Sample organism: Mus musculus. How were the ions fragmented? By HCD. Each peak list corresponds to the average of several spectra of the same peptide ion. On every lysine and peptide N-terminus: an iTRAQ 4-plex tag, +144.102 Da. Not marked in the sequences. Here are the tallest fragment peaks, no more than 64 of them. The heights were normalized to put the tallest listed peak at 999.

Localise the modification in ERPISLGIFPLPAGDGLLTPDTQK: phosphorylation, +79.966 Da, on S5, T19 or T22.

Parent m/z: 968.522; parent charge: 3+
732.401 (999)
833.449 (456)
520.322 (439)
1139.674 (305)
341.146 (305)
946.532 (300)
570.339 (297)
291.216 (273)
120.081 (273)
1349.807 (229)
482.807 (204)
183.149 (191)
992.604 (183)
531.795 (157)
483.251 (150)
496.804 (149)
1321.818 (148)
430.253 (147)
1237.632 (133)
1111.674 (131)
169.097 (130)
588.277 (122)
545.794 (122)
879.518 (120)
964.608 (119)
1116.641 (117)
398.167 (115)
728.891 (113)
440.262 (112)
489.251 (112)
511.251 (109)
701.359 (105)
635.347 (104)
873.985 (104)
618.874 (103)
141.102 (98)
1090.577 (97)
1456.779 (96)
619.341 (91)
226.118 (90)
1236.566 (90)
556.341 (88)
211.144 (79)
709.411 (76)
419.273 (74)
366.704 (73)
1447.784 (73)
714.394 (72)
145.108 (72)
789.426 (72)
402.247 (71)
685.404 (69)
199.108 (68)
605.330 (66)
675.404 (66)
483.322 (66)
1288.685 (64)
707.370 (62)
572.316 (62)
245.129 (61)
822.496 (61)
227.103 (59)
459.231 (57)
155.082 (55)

It sits on S5: ERPIS(ph)LGIFPLPAGDGLLTPDTQK. On the basis of b8^2 at 545.794, y6 at 833.449 and y7 at 946.532, the site that fits is S5, not T19. Compatible with y3 at 520.322, y5 at 732.401 and y6 at 833.449: S5. Not compatible: T22.

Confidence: high, 99%
Fragment assignments: y1 291.22 | y2 419.27 | y3 520.32 | y4 635.35 | y5 732.40 | y5^2 366.70 | y6 833.45 | y7 946.53 | y9 1116.64 | y11 1288.69 | y13 1456.78 | y13^2 728.89 | b2 430.25 | b7^2 489.25 | b8 1090.58 | b8^2 545.79 | b11 1447.78 | y5-H2O 714.39 | b5-H3PO4 709.41 | b6-H3PO4 822.50 | b7-H3PO4 879.52 | b7-H3PO4^2 440.26 | b8-H3PO4 992.60 | b8-H3PO4^2 496.80 | b9-H3PO4 1139.67 | b9-H3PO4^2 570.34 | b11-H3PO4 1349.81 | b11-H3PO4^2 675.40 | b16-H3PO4^2 873.99 | int(PA-CO) 141.10 | int(PA) 169.10 | int(PI-CO) 183.15 | int(TP) 199.11 | int(PI) 211.14 | int(PAG) 226.12 | int(FP) 245.13 | int(PAGD) 341.15 | int(PAGDG) 398.17 | int(PAGDGL) 511.25 | imm F 120.08 | cleaved tag 145.11